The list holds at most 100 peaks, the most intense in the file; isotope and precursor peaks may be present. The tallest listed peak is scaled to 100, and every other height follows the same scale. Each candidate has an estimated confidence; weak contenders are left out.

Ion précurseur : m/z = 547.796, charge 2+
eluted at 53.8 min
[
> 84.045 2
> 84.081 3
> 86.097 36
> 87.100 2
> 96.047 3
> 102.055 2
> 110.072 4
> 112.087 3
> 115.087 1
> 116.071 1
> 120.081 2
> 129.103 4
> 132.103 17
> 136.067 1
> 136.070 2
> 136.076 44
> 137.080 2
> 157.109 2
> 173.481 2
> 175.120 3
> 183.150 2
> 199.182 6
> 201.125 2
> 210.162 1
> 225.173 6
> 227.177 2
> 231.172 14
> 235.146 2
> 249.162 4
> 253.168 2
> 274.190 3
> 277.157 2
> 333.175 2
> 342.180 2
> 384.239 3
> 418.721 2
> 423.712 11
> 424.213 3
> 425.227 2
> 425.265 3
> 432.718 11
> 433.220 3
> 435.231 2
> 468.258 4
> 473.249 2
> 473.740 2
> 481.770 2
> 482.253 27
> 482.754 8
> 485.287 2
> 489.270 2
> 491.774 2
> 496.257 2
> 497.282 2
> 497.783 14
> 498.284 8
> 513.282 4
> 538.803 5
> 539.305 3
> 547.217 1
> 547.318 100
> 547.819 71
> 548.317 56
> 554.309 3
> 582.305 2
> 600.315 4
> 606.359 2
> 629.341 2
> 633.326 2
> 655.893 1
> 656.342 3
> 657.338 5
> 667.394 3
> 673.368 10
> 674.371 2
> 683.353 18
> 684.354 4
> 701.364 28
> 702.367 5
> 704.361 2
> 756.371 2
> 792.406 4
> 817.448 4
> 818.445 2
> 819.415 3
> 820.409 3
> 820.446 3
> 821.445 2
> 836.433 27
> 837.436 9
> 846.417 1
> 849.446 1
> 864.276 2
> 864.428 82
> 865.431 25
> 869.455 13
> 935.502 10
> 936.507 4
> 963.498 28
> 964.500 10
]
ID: RLNESTYVL
ID confidence: firm, 99%
Alternative assignments: none
PTMs: none; Formula: C48H79N13O16; Theoretical neutral mass: 1093.5768 Da; Bonds covered: 6 of 8; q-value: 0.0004; Taxon: Homo sapiens; Precursor neutral mass: 1093.577 Da
Marked peaks:
132.103,y1+
231.172,y2+
384.239,b3+
513.282,b4+
600.315,b5+
701.364,b6+
864.428,b7+
432.718,b7++
963.498,b8+
482.253,b8++
253.168,b2-NH3+
496.257,b4-NH3+
582.305,b5-H2O+
683.353,b6-H2O+
342.180,b6-H2O++
846.417,b7-H2O+
423.712,b7-H2O++
473.249,b8-H2O++
473.740,b8-NH3++
485.287,a4+
673.368,a6+
836.433,a7+
935.502,a8+
84.045,imm(E-H2O)
86.097,imm(L/I)
102.055,imm(E)
112.087,imm(R-NH3)
136.076,imm(Y)
87.100,imm(L/I) isotope
137.080,imm(Y) isotope
424.213,b7-H2O++ isotope
433.220,b7++ isotope
482.754,b8++ isotope
674.371,a6+ isotope
684.354,b6-H2O+ isotope
702.367,b6+ isotope
837.436,a7+ isotope
865.431,b7+ isotope
936.507,a8+ isotope
964.500,b8+ isotope
Looks chimeric with: LISDLEHRL, charge 2, m/z 548.31; its peaks: b2+ 227.177, y3+ 425.265, y4+ 554.309, y5+ 667.394, y7+ 869.455

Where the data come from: Biological source: Homo sapiens. Sample details: run type: fraction series; strain: SK-N-MC expressing HLA-A*02:01; material: cells; health: Ewing sarcoma; treatment: interferon gamma; dose: 100 IU/mL; time: 24 h; extract: HLA class I peptides (bb7.2 immunoprecipitation); fraction: 10. Proteolytic digestion was not part of the sample preparation. Instrument: Orbitrap Fusion (fragmentation by HCD).